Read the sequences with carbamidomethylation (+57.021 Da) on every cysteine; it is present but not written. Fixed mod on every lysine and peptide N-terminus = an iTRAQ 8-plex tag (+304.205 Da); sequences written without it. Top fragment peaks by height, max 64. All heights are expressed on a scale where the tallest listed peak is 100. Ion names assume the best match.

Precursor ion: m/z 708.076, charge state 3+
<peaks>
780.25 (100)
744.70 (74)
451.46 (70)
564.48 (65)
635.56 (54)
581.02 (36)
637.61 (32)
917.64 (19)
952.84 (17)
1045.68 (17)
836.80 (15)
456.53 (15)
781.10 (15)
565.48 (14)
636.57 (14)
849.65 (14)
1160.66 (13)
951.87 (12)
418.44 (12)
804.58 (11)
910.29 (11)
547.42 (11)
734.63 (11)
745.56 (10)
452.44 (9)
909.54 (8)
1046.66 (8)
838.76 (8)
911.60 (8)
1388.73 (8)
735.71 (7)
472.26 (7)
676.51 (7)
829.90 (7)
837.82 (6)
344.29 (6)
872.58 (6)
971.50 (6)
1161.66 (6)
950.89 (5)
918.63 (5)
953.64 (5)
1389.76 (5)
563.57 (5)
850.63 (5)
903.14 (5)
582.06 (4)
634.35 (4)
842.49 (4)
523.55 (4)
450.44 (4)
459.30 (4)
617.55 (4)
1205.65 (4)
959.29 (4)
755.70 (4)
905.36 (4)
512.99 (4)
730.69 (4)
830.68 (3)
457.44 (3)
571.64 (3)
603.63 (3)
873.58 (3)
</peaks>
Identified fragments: {"y1 +K": 451.46, "y2 +L": 564.48, "y3 +A": 635.56, "y4 +V": 734.63, "y5 +D": 849.65, "y8 2+ +QDL": 603.63, "b1 +L": 418.44, "b2 +E": 547.42, "b3 +E": 676.51, "b4 +Q": 804.58, "b5 +L": 917.64, "b6 +Q": 1045.68, "b6 2+": 523.55, "b7 +D": 1160.66, "b7 2+": 581.02, "b8 2+ +L": 637.61, "b9 +D": 1388.73, "b10 2+ +V": 744.70, "b11 2+ +A": 780.25, "b12 2+ +L": 836.80, "y3-H2O": 617.55, "y1 isotope": 452.44, "y2 isotope": 565.48, "y3 isotope": 636.57, "y5 isotope": 850.63, "b5 isotope": 918.63, "b6 isotope": 1046.66, "b7 isotope": 1161.66, "b9 isotope": 1389.76}
Top hit: LEEQLQDLDVALK, 99%
Mods: only the fixed ones | Share of listed intensity explained: 74% | Cleavages seen: 12 of 12 | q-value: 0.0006 | Precursor neutral mass: 2121.206 Da | Stretches of unproven order: none

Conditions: Taxonomy: Rattus rattus. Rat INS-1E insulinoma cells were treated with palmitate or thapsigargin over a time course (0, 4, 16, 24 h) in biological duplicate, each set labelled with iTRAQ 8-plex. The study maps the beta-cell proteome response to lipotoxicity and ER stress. Conditions of this sample: material: INS-1E insulinoma cells; strain: INS-1E. Cleavage enzyme: trypsin. How were the spectra acquired? On LTQ Orbitrap Velos, using CID. Expect fragment mass errors of up to 0.5 m/z.